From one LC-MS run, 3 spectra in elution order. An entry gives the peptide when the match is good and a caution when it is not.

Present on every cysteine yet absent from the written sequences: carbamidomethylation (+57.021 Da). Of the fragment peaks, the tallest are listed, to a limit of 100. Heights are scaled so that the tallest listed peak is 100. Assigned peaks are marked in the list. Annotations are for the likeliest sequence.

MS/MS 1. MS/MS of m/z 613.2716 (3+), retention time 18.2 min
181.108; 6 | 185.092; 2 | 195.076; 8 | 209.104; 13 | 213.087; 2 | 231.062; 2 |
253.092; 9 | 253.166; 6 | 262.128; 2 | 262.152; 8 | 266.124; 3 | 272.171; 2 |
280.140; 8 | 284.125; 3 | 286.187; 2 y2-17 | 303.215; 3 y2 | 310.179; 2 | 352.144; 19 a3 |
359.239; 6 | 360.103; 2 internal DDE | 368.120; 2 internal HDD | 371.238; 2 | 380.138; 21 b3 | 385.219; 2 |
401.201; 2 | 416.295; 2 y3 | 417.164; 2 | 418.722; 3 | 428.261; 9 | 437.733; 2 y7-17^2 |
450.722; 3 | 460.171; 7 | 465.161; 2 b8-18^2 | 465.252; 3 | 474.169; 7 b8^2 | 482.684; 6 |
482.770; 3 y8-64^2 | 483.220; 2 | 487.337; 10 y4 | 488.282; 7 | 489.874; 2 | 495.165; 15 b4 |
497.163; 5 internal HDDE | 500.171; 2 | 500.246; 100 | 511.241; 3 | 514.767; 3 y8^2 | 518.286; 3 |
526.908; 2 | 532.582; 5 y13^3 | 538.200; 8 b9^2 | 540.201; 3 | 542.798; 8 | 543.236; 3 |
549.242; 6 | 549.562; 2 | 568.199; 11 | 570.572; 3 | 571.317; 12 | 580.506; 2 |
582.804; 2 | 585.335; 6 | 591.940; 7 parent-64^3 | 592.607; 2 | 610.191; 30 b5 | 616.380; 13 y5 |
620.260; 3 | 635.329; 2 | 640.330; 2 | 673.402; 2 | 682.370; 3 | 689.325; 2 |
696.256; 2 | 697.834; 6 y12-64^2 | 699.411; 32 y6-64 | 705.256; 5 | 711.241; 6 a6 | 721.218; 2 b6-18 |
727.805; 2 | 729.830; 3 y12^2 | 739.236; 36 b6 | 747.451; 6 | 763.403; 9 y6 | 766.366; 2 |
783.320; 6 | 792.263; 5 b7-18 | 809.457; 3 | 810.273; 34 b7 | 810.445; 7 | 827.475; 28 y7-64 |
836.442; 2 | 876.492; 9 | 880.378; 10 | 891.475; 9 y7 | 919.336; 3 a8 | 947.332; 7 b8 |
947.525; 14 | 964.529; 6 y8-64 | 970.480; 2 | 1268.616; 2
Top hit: (-17.03)-QMHDDEAHQM(+15.99)EALRK
Confidence in the match: 99%
Could also be: nothing close
Molecular formula: C74H116N24O27S2 | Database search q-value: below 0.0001
Apparently also in the isolation window: AAHAETFKPVR, charge 2, m/z 613.84; its peaks: 280.140 [b3], 371.238 [y3], 747.451 [y6], 876.492 [y7], 947.525 [y8]

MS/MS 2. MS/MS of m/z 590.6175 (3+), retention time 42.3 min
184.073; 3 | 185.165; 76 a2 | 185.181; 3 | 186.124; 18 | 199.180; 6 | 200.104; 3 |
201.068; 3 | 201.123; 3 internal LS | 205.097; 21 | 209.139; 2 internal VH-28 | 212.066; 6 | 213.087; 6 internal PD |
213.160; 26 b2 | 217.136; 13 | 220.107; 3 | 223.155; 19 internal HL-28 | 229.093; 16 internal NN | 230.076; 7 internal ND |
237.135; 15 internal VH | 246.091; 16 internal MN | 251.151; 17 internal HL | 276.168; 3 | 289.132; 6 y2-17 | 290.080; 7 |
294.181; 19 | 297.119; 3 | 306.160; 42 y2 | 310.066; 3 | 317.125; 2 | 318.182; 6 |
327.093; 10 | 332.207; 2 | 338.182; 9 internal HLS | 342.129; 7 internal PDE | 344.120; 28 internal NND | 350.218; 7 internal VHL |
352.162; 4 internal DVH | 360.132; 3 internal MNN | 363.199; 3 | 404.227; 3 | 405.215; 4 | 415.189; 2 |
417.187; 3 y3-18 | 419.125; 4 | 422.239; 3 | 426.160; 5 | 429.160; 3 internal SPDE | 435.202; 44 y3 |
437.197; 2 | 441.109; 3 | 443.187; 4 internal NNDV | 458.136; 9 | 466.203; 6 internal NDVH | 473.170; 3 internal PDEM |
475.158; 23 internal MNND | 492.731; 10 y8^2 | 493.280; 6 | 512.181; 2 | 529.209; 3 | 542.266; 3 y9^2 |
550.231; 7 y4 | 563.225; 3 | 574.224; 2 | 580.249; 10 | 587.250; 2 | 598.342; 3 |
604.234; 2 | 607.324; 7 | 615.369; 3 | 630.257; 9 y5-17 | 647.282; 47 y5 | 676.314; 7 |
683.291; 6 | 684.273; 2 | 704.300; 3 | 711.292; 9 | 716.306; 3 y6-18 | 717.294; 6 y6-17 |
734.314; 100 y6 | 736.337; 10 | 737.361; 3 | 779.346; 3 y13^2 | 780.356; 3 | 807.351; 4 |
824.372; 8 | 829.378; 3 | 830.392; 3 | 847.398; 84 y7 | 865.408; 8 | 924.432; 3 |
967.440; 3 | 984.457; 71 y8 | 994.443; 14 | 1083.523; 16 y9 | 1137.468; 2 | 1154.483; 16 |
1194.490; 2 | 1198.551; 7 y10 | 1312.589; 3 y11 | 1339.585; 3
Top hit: VLMNNDVHLSPDEMR
Confidence in the match: 99%
Could also be: nothing close
Molecular formula: C73H120N22O25S2 | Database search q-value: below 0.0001
Apparently also in the isolation window: FGLIGKCEEENAQFK, charge 3, m/z 590.62; its peaks: 205.097 [b2], 294.181 [y2], 318.182 [b3], 422.239 [y3], 493.280 [y4], 607.324 [y5], 865.408 [y7], 994.443 [y8], 1154.483 [y9]

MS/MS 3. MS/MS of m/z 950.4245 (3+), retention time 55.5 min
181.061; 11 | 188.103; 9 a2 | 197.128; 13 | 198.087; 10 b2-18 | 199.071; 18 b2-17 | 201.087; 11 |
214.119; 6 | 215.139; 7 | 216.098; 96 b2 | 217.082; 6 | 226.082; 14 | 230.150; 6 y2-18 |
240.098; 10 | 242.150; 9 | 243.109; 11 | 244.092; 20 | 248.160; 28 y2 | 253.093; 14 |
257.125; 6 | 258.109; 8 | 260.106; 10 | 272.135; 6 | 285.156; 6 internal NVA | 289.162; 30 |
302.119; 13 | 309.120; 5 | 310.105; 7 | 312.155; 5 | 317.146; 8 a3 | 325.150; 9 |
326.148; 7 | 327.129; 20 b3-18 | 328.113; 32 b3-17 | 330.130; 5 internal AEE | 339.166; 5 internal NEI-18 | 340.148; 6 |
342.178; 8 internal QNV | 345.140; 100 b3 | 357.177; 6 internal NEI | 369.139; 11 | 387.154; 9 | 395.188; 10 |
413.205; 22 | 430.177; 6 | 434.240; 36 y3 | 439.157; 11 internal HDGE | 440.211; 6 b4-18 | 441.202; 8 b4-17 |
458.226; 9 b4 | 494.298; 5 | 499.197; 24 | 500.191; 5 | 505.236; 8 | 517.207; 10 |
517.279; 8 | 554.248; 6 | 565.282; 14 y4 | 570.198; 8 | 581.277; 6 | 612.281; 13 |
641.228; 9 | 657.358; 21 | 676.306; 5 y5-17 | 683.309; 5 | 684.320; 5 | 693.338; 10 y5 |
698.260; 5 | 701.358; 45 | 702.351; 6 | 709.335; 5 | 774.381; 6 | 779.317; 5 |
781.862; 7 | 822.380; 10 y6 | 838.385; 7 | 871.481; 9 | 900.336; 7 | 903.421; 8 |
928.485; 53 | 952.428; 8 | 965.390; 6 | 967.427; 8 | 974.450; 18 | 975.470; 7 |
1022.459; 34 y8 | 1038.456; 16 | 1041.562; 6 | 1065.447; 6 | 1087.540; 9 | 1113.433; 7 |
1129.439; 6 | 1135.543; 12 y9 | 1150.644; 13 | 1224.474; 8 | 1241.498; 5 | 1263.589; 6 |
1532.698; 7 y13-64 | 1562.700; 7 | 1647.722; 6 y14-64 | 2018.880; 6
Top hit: TNEIQNVAMHDGEM(+15.99)QIAEEQMWTK
Confidence in the match: 50%
Could also be: TNEIQNVAM(+15.99)HDGEMQIAEEQMWTK [40%]
The doubt is over which residue is modified.

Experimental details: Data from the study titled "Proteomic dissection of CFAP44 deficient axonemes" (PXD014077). Organism: Leishmania mexicana MHOM/GT/2001/U1103. Promastigotes extracted with 1% octylglucoside, then 1M NaCl; flagellar skeletons purified by sucrose gradient centrifugation; FASP tryptic digestion; LC-MS/MS on Q Exactive; label-free quantitation (SINQ). Conditions of this sample: strain: MHOM/GT/2001/U1103 Cas9 T7; material: flagellar skeletons (axonemes) of promastigotes; genotype: parental (Cas9 T7); extract: detergent- and salt-insoluble flagellar skeleton fraction. Digestion enzyme: trypsin. Data were collected with HCD fragmentation on Q Exactive.